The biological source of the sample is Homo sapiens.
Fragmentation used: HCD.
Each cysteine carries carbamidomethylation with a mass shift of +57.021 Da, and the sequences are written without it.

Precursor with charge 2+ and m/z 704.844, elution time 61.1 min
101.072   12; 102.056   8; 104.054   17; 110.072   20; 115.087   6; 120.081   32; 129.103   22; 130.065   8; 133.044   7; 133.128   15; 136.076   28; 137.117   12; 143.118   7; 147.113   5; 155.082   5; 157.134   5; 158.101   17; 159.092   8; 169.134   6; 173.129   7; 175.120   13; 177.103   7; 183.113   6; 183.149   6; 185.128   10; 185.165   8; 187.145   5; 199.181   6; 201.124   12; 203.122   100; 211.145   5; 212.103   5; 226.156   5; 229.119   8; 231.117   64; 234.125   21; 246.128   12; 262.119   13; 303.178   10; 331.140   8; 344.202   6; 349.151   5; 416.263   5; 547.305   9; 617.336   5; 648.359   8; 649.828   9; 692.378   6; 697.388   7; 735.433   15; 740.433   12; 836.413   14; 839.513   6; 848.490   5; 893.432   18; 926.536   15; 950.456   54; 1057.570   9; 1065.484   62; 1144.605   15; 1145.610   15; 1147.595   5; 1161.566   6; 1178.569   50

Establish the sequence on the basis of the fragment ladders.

Precursor record: m/z 704.844 | charge 2+ | neutral mass 1407.673 Da.

Take water plus a proton (19.018) as the start and read the y series from the C-terminus:
y1 175.120: +156.102 = R
y2 303.178: +128.058 = Q
y3 416.263: +113.085 = L/I
y4 547.305: +131.042 = M
y5 648.359: +101.054 = T
y7 836.413: +188.054 = a gap that fits G + M (order open)
y8 893.432: +57.019 = G
y9 950.456: +57.024 = G
y10 1065.484: +115.028 = D
y11 1178.569: +113.085 = L/I
Last y ion to MH+: 230.11 = a gap that fits M + V (order open)

In the b series, reading runs from the N-terminus and begins at a proton (1.007):
b2 231.117: +230.110 = a gap that fits E + T, or M + V (order open)
b3 344.202: +113.085 = L/I

What the steps support is <gap 230.110>LDGG<gap 188.054>TMLQR; they leave the rest open. I and L are not distinguished.

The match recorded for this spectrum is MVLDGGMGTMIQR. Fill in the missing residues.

230.110: MV, 230.109 by calculation
188.054: MG, 188.062 by calculation
The whole peptide comes to 1407.667 Da, against 1407.673 measured.

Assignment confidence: confident, 99%
Peak labels: 101.072: imm(Q), 104.054: imm(M), 175.120: y1, 201.124: LD-CO internal, 203.122: a2, 229.119: LD internal, 231.117: b2, 303.178: y2, 344.202: b3, 416.263: y3, 547.305: y4, 648.359: y5, 836.413: y7, 893.432: y8, 950.456: y9, 1065.484: y10, 1178.569: y11